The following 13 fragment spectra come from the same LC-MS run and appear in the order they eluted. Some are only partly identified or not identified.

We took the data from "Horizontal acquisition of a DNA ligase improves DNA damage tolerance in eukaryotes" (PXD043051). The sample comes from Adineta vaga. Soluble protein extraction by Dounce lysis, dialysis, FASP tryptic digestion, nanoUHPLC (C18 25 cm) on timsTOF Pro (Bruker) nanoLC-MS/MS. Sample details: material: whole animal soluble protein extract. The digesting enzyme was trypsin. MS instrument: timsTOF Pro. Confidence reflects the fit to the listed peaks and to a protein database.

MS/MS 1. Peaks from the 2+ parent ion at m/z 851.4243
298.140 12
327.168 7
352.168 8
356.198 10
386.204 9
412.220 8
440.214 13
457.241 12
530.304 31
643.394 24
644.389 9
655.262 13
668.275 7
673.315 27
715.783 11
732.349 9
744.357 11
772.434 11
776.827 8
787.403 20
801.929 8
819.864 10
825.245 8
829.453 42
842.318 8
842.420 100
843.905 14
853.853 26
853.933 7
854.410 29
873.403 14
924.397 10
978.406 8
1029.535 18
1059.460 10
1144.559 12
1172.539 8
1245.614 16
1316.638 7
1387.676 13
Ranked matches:
1) EK(cam)AATDAEGEIGGLQR (uncertain)
2) (cam)-EKAATDAEGEIGGLQR (outside chance)
Too few site-determining ions to place the modification firmly.
Observed mass: 1700.834 Da
Explained peaks for the first candidate:
- 530.304: y(5)+
- 643.394: y(6)+
- 772.434: y(7)+
- 829.453: y(8)+
- 1029.535: y(10)+
- 1144.559: y(11)+
- 1245.614: y(12)+
- 1316.638: y(13)+
- 1387.676: y(14)+
- 386.204: b(3)+
- 457.241: b(4)+
- 673.315: b(6)+
- 744.357: b(7)+
- 873.403: b(8)+
- 1059.460: b(10)+
- 1172.539: b(11)+
- 298.140: b(2)-NH3+
- 440.214: b(4)-NH3+
- 842.420: precursor-H2O++

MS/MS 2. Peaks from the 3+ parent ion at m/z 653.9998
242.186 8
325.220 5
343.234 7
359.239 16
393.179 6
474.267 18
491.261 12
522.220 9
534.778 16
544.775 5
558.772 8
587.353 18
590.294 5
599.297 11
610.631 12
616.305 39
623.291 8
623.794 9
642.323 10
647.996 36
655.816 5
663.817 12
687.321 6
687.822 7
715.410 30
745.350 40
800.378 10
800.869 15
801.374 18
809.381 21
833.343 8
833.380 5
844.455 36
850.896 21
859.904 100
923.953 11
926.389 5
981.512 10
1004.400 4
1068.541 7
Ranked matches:
1) LKTQYEESHEQIDALR (favoured)
Observed mass: 1958.978 Da
Explained peaks:
- 359.239: y(3)+
- 474.267: y(4)+
- 587.353: y(5)+
- 715.410: y(6)+
- 844.455: y(7)+
- 981.512: y(8)+
- 491.261: y(8)++
- 1068.541: y(9)+
- 534.778: y(9)++
- 599.297: y(10)++
- 663.817: y(11)++
- 745.350: y(12)++
- 809.381: y(13)++
- 859.904: y(14)++
- 923.953: y(15)++
- 616.305: y(15)+++
- 242.186: b(2)+
- 343.234: b(3)+
- 558.772: b(9)++
- 623.291: b(10)++
- 687.321: b(11)++
- 801.374: b(13)++
- 590.294: y(10)-H2O++
- 800.378: y(13)-H2O++
- 800.869: y(13)-NH3++
- 850.896: y(14)-H2O++
- 325.220: b(3)-H2O+
- 647.996: precursor-H2O+++
- 393.179: int. TQY
- 522.220: int. TQYE
- 623.794: b(10)++ 13C
- 687.822: b(11)++ 13C

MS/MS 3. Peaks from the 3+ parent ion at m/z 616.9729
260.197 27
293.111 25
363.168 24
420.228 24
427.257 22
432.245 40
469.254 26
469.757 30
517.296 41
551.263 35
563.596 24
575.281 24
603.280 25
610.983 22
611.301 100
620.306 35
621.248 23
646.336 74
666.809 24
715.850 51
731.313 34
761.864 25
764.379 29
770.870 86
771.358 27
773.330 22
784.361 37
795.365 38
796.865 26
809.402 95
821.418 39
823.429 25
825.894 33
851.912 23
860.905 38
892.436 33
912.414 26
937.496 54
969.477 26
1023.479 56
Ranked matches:
1) KYQAEYEKYEQELK (favoured)
Observed mass: 1847.897 Da
Explained peaks:
- 260.197: y(2)+
- 517.296: y(4)+
- 646.336: y(5)+
- 809.402: y(6)+
- 937.496: y(7)+
- 469.254: y(7)++
- 860.905: y(13)++
- 420.228: b(3)+
- 620.306: b(5)+
- 912.414: b(7)+
- 666.809: b(10)++
- 795.365: b(12)++
- 851.912: b(13)++
- 770.870: y(12)-NH3++
- 603.280: b(5)-NH3+
- 1023.479: b(8)-NH3+
- 611.301: precursor-NH3+++
- 293.111: int. EY
- 363.168: int. YQA
- 469.757: y(7)++ 13C

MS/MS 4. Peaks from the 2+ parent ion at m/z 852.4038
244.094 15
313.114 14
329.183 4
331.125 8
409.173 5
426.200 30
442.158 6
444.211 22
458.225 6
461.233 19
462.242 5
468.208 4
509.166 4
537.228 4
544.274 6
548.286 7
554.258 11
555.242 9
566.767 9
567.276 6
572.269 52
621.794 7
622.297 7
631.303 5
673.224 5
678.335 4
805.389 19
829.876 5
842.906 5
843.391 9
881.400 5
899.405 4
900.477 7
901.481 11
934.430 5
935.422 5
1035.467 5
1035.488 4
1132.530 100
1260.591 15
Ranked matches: unassigned
Observed mass: 1702.793 Da

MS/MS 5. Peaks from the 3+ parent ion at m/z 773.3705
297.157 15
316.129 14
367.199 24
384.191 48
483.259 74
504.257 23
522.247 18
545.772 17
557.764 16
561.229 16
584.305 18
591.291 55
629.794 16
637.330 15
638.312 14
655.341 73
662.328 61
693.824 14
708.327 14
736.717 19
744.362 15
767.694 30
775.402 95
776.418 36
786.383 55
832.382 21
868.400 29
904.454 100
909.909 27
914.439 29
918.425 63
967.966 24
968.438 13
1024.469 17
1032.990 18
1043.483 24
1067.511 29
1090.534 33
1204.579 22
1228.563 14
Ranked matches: no reliable match
Observed mass: 2317.090 Da

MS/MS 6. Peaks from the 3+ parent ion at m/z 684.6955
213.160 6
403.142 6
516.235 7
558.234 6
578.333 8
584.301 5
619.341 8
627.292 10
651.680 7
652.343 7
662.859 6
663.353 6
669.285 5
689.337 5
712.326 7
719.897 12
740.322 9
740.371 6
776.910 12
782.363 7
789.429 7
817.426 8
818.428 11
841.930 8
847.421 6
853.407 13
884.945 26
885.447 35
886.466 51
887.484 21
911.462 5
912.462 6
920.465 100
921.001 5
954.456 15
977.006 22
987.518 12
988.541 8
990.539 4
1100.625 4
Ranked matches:
1) VLASEDISHITPT(-h2o)QGFNIK (probable)
Modified residues: dehydration on T13 | Explained intensity: 61% | Bond coverage: 11 of 18 | Observed mass: 2051.065 Da
Explained peaks:
- 578.333: y(5)+
- 789.429: y(7)+
- 886.466: y(8)+
- 987.518: y(9)+
- 1100.625: y(10)+
- 619.341: y(11)++
- 662.859: y(12)++
- 776.910: y(14)++
- 884.945: y(16)++
- 920.465: y(17)++
- 977.006: y(18)++
- 213.160: b(2)+
- 911.462: y(17)-H2O++
- 627.292: int. PT(-h2o)QGFN
- 885.447: y(16)++ 13C

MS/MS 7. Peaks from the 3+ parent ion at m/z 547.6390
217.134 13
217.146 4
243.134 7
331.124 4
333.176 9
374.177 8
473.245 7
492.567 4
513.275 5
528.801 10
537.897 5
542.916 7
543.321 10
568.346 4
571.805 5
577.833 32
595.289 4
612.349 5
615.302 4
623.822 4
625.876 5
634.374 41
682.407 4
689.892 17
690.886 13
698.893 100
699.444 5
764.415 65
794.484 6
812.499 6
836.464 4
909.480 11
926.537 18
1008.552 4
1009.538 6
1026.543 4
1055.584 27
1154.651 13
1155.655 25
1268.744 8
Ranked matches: no peptide assigned
Observed mass: 1639.895 Da

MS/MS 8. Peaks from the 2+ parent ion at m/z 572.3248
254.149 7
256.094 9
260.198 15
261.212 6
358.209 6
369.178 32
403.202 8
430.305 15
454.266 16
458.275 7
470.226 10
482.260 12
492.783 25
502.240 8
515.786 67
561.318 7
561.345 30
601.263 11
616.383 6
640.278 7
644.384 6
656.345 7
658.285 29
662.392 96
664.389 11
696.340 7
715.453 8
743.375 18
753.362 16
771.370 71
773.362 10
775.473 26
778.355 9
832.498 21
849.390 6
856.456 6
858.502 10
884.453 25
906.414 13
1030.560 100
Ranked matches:
1) IDT(-h2o)GLTMGLIK (uncertain)
2) IDT(-h2o)GLTMGLLK (outside chance)
3) ID(-h2o)TGLTMGLIK (outside chance)
Observed mass: 1142.635 Da
Explained peaks for the first candidate:
- 260.198: y(2)+
- 430.305: y(4)+
- 561.345: y(5)+
- 662.392: y(6)+
- 775.473: y(7)+
- 832.498: y(8)+
- 458.275: y(9)++
- 1030.560: y(10)+
- 515.786: y(10)++
- 369.178: b(4)+
- 482.260: b(5)+
- 771.370: b(8)+
- 884.453: b(9)+
- 644.384: y(6)-H2O+
- 696.340: b(7)-H2O+
- 753.362: b(8)-H2O+
- 454.266: a(5)+
- 743.375: a(8)+
- 856.456: a(9)+
- 254.149: int. T(-h2o)GL
- 256.094: int. DT(-h2o)G
- 403.202: int. GLTM

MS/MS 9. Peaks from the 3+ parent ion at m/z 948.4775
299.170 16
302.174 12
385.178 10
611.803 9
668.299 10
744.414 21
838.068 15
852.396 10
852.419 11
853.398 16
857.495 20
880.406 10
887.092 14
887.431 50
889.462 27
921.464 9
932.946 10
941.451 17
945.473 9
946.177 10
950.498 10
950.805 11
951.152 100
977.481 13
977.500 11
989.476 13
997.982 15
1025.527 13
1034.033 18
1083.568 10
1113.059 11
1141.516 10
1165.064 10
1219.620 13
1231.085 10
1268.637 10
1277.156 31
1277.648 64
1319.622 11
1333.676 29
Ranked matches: unassigned
Observed mass: 2842.411 Da

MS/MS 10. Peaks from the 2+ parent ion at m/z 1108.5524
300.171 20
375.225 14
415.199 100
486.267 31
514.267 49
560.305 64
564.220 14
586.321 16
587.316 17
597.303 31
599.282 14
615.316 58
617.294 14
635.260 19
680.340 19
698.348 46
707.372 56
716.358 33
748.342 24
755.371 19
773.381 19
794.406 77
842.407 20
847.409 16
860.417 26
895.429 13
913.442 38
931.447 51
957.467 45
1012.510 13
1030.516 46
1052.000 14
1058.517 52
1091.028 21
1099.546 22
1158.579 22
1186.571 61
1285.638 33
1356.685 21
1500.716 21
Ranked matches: no reliable match
Observed mass: 2215.090 Da

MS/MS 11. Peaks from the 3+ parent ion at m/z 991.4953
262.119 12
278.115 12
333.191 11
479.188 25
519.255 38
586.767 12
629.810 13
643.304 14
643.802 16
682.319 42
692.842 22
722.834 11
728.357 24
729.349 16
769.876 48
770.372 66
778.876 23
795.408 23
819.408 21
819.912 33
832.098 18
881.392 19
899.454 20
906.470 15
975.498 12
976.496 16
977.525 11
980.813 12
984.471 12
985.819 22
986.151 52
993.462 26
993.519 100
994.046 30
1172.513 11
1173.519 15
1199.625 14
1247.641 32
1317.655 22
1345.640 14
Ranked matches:
1) NYSNPPAHGAYIVSTVLN(-nh3)NPTLFGEWK (outside chance)
2) NYSNPPAHGAYIVSTVLNN(-nh3)PTLFGEWK (outside chance)
Too few site-determining ions to place the modification firmly.
Observed mass: 2971.464 Da
Explained peaks for the first candidate:
- 333.191: y(2)+
- 519.255: y(4)+
- 977.525: y(8)+
- 1247.641: y(23)++
- 278.115: b(2)+
- 479.188: b(4)+
- 881.392: b(8)+
- 1172.513: b(11)+
- 586.767: b(11)++
- 643.304: b(12)++
- 692.842: b(13)++
- 985.819: precursor-NH3+++
- 643.802: b(12)++ 13C
- 986.151: precursor-NH3+++ 13C
- 1173.519: b(11)+ 13C

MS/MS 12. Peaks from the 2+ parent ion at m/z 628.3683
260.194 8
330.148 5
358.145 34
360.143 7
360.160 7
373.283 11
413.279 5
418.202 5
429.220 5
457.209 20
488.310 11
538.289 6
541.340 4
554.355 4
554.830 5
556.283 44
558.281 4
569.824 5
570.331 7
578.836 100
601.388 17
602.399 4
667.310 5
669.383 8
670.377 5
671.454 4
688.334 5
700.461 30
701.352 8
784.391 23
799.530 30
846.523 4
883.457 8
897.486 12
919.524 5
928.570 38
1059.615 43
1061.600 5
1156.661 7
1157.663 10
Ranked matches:
1) VPMEVVLDLLK (secure)
Modified residues: none | Explained intensity: 77% | Bond coverage: 9 of 10 | Observed mass: 1254.722 Da | Termini: one end was not made by the enzyme
Explained peaks:
- 260.194: y(2)+
- 373.283: y(3)+
- 488.310: y(4)+
- 601.388: y(5)+
- 700.461: y(6)+
- 799.530: y(7)+
- 928.570: y(8)+
- 1059.615: y(9)+
- 1156.661: y(10)+
- 578.836: y(10)++
- 457.209: b(4)+
- 556.283: b(5)+
- 883.457: b(8)+
- 569.824: y(10)-H2O++
- 570.331: y(10)-NH3++
- 429.220: a(4)+
- 358.145: int. PME
- 360.160: int. MEV
- 1157.663: y(10)+ 13C

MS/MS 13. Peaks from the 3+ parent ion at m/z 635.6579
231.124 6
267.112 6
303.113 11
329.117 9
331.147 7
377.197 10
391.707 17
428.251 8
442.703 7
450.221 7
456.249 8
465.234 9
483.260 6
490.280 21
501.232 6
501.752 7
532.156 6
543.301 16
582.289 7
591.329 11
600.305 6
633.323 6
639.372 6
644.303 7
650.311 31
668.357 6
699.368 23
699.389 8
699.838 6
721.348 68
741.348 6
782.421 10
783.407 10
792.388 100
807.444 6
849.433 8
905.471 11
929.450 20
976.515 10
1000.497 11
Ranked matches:
1) VN(deam)QIGSVTEAIAAC(cam)IMAR (favoured)
2) VNQ(deam)IGSVTEAIAAC(cam)IMAR (outside chance)
Too few site-determining ions to place the modification firmly.
Observed mass: 1903.952 Da
Explained peaks for the first candidate:
- 377.197: y(3)+
- 490.280: y(4)+
- 650.311: y(5)+
- 721.348: y(6)+
- 792.388: y(7)+
- 905.471: y(8)+
- 976.515: y(9)+
- 456.249: b(4)+
- 600.305: b(6)+
- 699.368: b(7)+
- 929.450: b(9)+
- 1000.497: b(10)+
- 582.289: b(6)-H2O+
- 428.251: a(4)+
- 303.113: int. AAC(cam)